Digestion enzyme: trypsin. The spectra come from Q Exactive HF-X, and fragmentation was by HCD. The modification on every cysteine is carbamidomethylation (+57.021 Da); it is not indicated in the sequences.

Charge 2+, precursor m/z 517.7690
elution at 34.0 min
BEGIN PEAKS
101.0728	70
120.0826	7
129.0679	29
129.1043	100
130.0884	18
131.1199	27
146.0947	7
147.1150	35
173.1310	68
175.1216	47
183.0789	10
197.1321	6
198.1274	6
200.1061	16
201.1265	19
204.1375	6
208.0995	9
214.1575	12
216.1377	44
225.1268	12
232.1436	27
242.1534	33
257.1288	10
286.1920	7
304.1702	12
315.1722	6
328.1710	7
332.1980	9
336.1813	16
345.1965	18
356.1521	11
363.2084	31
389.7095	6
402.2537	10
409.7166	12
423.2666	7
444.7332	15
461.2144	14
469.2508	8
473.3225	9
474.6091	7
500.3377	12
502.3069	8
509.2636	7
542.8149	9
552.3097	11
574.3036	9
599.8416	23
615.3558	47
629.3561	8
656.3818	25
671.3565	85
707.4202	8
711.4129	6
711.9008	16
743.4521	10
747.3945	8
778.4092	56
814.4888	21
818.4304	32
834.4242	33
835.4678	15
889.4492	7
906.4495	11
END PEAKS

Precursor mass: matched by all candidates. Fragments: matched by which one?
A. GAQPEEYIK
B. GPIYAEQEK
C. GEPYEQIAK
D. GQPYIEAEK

Option A: GAQPEEYIK.

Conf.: 99%
Identified fragments:
101.0728,a2
129.0679,b2
129.1043,y1-H2O
130.0884,y1-NH3
147.1150,y1
257.1288,b3
356.1521,internal-PEE
389.7095,y6^2
423.2666,y3
444.7332,y7-H2O^2
552.3097,y4
778.4092,y6
889.4492,y7-NH3